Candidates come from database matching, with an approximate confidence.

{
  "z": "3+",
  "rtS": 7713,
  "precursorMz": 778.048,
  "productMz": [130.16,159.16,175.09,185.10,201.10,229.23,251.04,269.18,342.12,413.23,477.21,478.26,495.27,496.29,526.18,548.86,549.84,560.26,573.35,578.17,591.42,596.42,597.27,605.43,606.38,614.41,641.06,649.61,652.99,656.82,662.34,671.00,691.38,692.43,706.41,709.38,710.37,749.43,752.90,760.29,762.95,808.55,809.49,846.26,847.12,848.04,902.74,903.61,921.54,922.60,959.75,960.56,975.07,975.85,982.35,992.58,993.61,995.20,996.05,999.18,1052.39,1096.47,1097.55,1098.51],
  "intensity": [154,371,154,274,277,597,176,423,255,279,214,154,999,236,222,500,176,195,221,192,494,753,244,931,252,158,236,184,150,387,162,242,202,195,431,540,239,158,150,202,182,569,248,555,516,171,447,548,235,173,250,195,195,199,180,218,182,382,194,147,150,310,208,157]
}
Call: WGLEHDEDNLMALVLTPEHL
Posterior probability: 0.99
Other possibilities: none
Elemental formula: C104H158N26O33S; Calculated mass: 2331.1205 Da; Intensity explained: 43%; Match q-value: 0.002; Measured neutral mass: 2331.122 Da; Residues whose order the peaks leave open: W1-D8, P17-E18, H19-L20
Assigned peaks:
imm(W): 159.16
y2+: 269.18
y4+: 495.27
y4+ 13C: 496.29
b9++: 548.86
y5+: 596.42
y5+ 13C: 597.27
b10++: 605.43
b11++: 671.00
b12++: 706.41
y6+: 709.38
y6+ 13C: 710.37
b13++: 762.95
y7+: 808.55
y7+ 13C: 809.49
y8+: 921.54
y8+ 13C: 922.60
b8+: 982.35
y9+: 992.58
b9+: 1096.47
b9+ 13C: 1097.55

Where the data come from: Enzyme: trypsin. Acquired on Orbitrap Fusion with HCD. The fragment scans are low resolution (about ±0.5 m/z).